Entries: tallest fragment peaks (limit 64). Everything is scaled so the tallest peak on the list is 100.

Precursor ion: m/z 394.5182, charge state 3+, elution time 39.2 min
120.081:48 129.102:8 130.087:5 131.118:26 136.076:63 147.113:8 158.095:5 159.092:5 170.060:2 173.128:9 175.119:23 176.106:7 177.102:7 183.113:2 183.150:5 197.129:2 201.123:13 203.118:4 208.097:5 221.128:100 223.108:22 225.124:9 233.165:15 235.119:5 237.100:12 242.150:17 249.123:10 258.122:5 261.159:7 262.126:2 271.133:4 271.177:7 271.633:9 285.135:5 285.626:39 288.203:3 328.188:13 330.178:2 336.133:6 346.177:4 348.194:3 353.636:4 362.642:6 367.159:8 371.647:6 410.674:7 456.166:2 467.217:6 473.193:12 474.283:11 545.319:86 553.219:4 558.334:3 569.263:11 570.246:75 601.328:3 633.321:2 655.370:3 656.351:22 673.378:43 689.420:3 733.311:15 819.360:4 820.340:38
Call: TFLSYPHC(cam)R(cit)
Estimated confidence: about even, 60%
Measured neutral mass: 1180.533 Da
Fragment annotation:
120.081  imm F
136.076  imm Y
173.128  internal LS-CO
183.113  internal LS-H2O
201.123  internal LS
221.128  a(2)
233.165  internal FL-CO
235.119  internal PH
237.100  y(3)²⁺
249.123  b(2)
261.159  internal FL
285.626  y(4)²⁺
336.133  y(2)
348.194  internal FLS
367.159  y(5)²⁺
410.674  y(6)²⁺
456.166  y(3)-NH3
467.217  y(7)²⁺
473.193  y(3)
553.219  y(4)-NH3
570.246  y(4)
733.311  y(5)
820.340  y(6)

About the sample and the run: The sample was prepared from Dicentrarchus labrax. Experimental condition: material: blood serum. Digested with trypsin. Instrument = Orbitrap Exploris 480.